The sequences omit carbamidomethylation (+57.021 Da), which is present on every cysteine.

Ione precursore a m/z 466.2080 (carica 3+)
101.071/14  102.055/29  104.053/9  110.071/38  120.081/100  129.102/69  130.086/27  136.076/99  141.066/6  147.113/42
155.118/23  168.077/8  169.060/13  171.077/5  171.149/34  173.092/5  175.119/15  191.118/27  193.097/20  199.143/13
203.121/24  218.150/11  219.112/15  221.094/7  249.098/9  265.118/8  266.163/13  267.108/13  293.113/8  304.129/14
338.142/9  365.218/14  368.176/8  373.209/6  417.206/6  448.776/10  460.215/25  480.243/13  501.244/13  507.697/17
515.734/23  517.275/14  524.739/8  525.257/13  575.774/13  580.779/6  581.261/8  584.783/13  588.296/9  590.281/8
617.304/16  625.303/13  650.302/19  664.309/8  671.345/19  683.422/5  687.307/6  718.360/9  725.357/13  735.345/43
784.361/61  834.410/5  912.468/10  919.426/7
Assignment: QGYESNTHDFAK
ID confidence: 0.99
Formula: C60H85N17O22; Precursor error: -2.4 ppm; Bond coverage: 7 of 11; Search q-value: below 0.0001; Order taken from the database: Q1-Y3, S5-T7
Fragment matches:
101.071: a(1)
102.055: E immonium
110.071: H immonium
120.081: F immonium
129.102: y(1)-H2O
130.086: y(1)-NH3
136.076: Y immonium
147.113: y(1)
168.077: b(2)-H2O
169.060: b(2)-NH3
191.118: internal-FA-CO
218.150: y(2)
219.112: internal-FA
265.118: internal-YE-CO
293.113: internal-YE
365.218: y(3)
460.215: y(8)²⁺
480.243: y(4)
507.697: b(9)-H2O²⁺
515.734: y(9)-H2O²⁺
524.739: y(9)²⁺
617.304: y(5)
919.426: y(8)

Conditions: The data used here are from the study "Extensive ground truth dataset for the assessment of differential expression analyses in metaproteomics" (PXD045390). The sample was digested using trypsin. The measurements used Orbitrap Exploris 480 as the mass spectrometer and HCD for fragmentation.